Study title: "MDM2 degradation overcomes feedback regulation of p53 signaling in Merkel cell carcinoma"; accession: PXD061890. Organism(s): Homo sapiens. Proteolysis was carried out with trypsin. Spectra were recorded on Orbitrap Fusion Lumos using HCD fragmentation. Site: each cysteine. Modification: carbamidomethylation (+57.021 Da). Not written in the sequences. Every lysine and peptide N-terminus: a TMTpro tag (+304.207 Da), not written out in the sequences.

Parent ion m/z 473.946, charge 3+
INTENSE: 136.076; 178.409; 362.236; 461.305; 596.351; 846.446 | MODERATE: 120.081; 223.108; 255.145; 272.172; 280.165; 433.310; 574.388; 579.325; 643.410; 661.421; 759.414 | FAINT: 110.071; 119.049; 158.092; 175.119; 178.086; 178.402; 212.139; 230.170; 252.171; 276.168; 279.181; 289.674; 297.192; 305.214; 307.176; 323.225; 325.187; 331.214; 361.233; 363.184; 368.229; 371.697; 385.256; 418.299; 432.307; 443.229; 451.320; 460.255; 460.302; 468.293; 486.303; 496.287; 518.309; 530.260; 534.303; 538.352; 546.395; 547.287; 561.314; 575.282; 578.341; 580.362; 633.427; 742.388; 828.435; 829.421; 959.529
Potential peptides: {"GVISYQT(-h2o)LPR": "80%"}
Observed mass: 1418.816 Da
Assignments: Y immonium at 136.076, y1-NH3 at 158.092, y1 at 175.119, y2-NH3 at 255.145, y2 at 272.172, y5-H2O++ at 289.674, tag ion at 305.214, int. QT(-h2o)L-H2O at 307.176, int. QT(-h2o)L at 325.187, b1 at 362.236, y3-NH3 at 368.229, y6-NH3++ at 371.697, y3 at 385.256, a2 at 433.310, b2 at 461.305, y4 at 468.293, a3 at 546.395, b3 at 574.388, y5-H2O at 578.341, y5-NH3 at 579.325, y5 at 596.351, a4 at 633.427, b4-H2O at 643.410, b4 at 661.421, y6-NH3 at 742.388, y6 at 759.414, y7-H2O at 828.435, y7-NH3 at 829.421, y7 at 846.446, y8 at 959.529